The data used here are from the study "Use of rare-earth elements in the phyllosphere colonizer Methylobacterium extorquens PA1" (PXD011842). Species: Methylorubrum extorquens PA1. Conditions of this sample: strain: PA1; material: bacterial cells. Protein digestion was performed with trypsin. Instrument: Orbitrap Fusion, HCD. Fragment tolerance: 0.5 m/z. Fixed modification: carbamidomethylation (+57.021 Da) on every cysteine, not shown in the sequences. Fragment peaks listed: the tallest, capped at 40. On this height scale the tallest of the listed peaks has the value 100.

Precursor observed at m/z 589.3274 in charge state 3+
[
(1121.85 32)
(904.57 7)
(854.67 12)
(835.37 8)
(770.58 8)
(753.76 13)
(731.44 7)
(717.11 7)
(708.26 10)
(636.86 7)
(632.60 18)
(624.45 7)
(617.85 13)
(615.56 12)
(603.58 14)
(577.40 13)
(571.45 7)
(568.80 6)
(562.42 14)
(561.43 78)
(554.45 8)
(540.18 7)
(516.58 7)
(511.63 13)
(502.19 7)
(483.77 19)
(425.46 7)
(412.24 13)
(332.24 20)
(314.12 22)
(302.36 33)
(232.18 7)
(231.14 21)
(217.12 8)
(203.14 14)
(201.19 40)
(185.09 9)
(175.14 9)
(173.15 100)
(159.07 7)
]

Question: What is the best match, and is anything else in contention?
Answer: SLTTEIPGITELVGHAK
Certainty: 99%
Not ruled out: none found

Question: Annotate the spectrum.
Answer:
173.15: a2
201.19: b2
302.36: b3
412.24: y4
511.63: y5
561.43: y11++
617.85: y12++
624.45: y6
753.76: y7
854.67: y8
1121.85: y11

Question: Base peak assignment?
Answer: m/z 173.15 is assigned as a2, that is, the first 2 residues (SL), charge 1+, minus CO.

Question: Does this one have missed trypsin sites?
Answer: Missed cleavages: none.

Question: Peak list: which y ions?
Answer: y4, y5, y6, y7, y8, y11 and y12.

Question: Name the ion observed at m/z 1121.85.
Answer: That's y11 at m/z 1121.85, in other words the last 11 residues (PGITELVGHAK), charge 1+.